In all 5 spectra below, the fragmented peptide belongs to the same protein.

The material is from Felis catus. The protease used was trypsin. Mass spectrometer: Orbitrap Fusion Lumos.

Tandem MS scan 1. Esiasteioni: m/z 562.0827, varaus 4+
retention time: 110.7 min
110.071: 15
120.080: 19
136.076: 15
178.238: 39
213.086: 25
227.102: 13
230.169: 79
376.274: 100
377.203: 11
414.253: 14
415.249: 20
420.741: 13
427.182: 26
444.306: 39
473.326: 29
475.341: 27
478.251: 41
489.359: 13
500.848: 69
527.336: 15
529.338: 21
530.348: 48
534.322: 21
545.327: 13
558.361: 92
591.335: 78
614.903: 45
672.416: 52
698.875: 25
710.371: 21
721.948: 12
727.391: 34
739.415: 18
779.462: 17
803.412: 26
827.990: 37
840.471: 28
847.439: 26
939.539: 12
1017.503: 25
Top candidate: [TMT6plex]-M[Oxidation]TLPDVDLDLK[TMT6plex]GPK[TMT6plex] (99%)
Matched peaks:
- 213.086: int PD
- 230.169: tag ion
- 376.274: y1
- 377.203: b1
- 414.253: b2-CH4SO
- 427.182: int PDVD
- 444.306: y4++
- 473.326: y2
- 478.251: b2
- 500.848: y5++
- 527.336: b3-CH4SO
- 530.348: y3
- 558.361: y6++
- 591.335: b3
- 614.903: y7++
- 672.416: y8++
- 721.948: y9++
- 739.415: b5-CH4SO
- 779.462: y10++
- 803.412: b5
- 827.990: y11++
- 1017.503: b7

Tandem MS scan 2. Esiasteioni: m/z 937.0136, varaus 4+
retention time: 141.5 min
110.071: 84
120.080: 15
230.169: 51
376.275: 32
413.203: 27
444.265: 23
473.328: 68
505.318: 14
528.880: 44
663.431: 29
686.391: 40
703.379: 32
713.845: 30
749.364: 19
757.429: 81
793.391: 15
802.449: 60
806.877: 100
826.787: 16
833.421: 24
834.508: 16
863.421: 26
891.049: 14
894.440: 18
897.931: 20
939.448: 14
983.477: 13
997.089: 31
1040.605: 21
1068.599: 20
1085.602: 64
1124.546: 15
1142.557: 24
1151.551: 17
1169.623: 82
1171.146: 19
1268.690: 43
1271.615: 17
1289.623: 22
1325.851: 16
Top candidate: [TMT6plex]-VDLEAPSLDVHMESPDINVEGPDIK[TMT6plex]IPK[TMT6plex] (99%)
Matched peaks:
- 110.071: imm H
- 230.169: tag ion
- 376.275: y1
- 413.203: int PSLD
- 444.265: b2
- 473.328: y2
- 528.880: y5++
- 663.431: y8++
- 686.391: b4
- 703.379: b11++
- 757.429: b5
- 833.421: b13++
- 834.508: y11++
- 891.049: y12++
- 997.089: y14++
- 1040.605: y15++
- 1169.623: b9
- 1268.690: b10
- 1325.851: y8

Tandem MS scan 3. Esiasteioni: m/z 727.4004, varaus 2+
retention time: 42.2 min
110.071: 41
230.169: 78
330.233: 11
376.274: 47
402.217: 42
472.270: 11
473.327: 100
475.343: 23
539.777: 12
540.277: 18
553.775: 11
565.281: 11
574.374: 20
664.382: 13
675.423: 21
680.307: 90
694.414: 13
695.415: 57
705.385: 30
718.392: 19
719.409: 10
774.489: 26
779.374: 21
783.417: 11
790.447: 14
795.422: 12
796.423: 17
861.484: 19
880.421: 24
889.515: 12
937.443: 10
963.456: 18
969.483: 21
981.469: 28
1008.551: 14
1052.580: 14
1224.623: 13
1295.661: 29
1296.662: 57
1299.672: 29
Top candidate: [TMT6plex]-GDYDVTTPK[TMT6plex] (99%)
Matched peaks:
- 230.169: tag ion
- 376.274: y1
- 402.217: b2
- 473.327: y2
- 565.281: b3
- 574.374: y3
- 675.423: y4
- 680.307: b4
- 718.392: prec-H2O++
- 774.489: y5
- 779.374: b5
- 880.421: b6
- 889.515: y6
- 963.456: b7-H2O
- 981.469: b7
- 1052.580: y7

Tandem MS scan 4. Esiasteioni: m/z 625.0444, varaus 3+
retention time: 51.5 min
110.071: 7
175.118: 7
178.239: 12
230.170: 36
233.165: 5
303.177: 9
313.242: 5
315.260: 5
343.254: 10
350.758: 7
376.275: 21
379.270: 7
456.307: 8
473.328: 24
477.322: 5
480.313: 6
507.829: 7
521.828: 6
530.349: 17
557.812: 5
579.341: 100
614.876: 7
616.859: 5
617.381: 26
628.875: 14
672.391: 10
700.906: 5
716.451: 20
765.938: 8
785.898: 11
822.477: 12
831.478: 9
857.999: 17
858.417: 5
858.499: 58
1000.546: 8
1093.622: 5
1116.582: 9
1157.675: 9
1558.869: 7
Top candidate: [TMT6plex]-LK[TMT6plex]GPGMDVSGPK[TMT6plex] (99%)
Matched peaks:
- 230.170: tag ion
- 315.260: a1
- 343.254: b1
- 350.758: b2++
- 376.275: y1
- 379.270: b3++
- 456.307: b5++
- 473.328: y2
- 521.828: b6++
- 530.349: y3
- 579.341: b7++
- 617.381: y4
- 628.875: b8++
- 672.391: b9++
- 700.906: b10++
- 716.451: y5
- 765.938: y11++
- 831.478: y6
- 1116.582: y9
- 1157.675: b7

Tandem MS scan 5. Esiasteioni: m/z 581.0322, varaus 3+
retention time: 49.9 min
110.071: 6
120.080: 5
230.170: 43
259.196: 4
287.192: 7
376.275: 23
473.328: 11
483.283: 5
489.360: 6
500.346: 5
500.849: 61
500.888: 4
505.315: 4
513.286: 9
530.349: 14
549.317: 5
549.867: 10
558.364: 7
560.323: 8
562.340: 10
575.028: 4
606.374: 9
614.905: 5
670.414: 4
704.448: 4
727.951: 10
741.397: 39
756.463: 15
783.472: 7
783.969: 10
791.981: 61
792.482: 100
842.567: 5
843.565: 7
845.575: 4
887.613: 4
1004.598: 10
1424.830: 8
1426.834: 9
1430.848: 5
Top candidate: [TMT6plex]-GPEIDIK[TMT6plex]GPK[TMT6plex] (99%)
Matched peaks:
- 230.170: tag ion
- 259.196: a1
- 287.192: b1
- 376.275: y1
- 473.328: y2
- 500.849: y5++
- 513.286: b3
- 530.349: y3
- 558.364: y6++
- 575.028: prec-H2O+++
- 606.374: b7++
- 614.905: y7++
- 670.414: y8-H2O++
- 727.951: y9++
- 741.397: b5
- 887.613: y4

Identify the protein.
AHNAK nucleoprotein (AHNAK, A0ABI8ARF9).